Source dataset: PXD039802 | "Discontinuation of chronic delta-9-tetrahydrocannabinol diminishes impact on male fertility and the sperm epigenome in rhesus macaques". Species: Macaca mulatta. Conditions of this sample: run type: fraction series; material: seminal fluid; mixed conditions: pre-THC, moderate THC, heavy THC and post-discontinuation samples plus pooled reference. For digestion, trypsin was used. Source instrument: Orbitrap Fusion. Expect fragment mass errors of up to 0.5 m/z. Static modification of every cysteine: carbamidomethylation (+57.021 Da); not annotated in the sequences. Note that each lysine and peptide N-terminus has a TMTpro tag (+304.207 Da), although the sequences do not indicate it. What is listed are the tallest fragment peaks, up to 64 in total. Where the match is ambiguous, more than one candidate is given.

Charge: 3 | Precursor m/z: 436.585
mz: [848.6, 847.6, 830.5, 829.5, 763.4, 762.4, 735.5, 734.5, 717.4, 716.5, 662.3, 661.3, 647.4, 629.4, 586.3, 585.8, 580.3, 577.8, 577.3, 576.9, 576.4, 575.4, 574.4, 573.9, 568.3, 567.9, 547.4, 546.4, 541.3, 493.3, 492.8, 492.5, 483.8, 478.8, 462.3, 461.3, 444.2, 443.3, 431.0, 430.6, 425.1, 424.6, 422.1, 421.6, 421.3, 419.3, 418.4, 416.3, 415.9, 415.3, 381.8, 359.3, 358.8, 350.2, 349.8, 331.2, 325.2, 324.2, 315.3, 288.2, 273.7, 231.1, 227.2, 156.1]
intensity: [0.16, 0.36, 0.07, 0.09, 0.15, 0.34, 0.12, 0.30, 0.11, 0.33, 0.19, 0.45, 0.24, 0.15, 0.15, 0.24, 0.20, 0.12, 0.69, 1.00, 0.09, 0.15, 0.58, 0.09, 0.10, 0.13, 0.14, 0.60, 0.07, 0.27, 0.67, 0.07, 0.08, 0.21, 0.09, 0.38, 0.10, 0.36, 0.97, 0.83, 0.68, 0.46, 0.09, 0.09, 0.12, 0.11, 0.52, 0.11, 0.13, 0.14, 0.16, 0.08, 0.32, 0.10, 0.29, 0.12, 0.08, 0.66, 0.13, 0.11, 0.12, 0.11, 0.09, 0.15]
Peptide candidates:
1. LQTSLHPAH (confidence 99%)
Modified residues: only the fixed ones; Intensity explained: 61%; Precursor neutral mass: 1306.733 Da; Specificity: one end was not made by the enzyme; Order not fixed by the main ion series: none
Explained peaks:
y1: 156.1
y2: 227.2
y3: 324.2
y4: 461.3
y4(2+): 231.1
y5: 574.4
y6: 661.3
y6(2+): 331.2
y7: 762.4
y7(2+): 381.8
b1: 418.4
b2: 546.4
b3: 647.4
b4: 734.5
b5: 847.6
b5(2+): 424.6
b6(2+): 492.8
b7(2+): 541.3
b8(2+): 576.9
b4-H2O(2+): 358.8
b5-H2O(2+): 415.3
b6-H2O(2+): 483.8
b8-H2O(2+): 567.9
prec-H2O(3+): 431.0
b1+i: 419.3
y4+i: 462.3
b2+i: 547.4
y5+i: 575.4
y6+i: 662.3
b4+i: 735.5
y7+i: 763.4
b5+i: 848.6